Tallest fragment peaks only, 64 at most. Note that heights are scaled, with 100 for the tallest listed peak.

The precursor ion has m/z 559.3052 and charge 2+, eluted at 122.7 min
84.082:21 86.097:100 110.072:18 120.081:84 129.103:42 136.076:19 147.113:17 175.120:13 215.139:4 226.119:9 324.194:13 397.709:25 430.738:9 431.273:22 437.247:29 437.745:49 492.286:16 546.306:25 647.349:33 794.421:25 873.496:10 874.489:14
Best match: (pyro)-QLVFTDAGRK
How sure: high, 99%
Next best: nothing close
Error: +2.8 ppm
Matched intensity: 68%
Backbone bonds with an ion: 5 of 9
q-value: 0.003
Protein's organism: Pseudomonas putida
Neutral mass: 1116.596 Da
Ions assigned:
ion	m/z
immonium K-NH3	84.082
immonium L/I	86.097
immonium F	120.081
y1-H2O	129.103
y1	147.113
b3	324.194
y7^2+	397.709
y4	431.273
y5	546.306
y6	647.349
y7	794.421

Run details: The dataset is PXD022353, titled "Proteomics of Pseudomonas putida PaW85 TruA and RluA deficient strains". In terms of species, the sample is from Pseudomonas putida KT2440. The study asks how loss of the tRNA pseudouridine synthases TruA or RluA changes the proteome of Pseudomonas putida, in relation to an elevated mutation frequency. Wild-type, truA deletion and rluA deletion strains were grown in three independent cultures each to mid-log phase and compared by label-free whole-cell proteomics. Sample conditions: strain: PaW85 (KT2440 isogenic); material: whole cells; genotype: truA deletion; medium: M9 glucose + casamino acids; time: mid-log phase. The sample was digested using trypsin. Acquired on LTQ Orbitrap XL.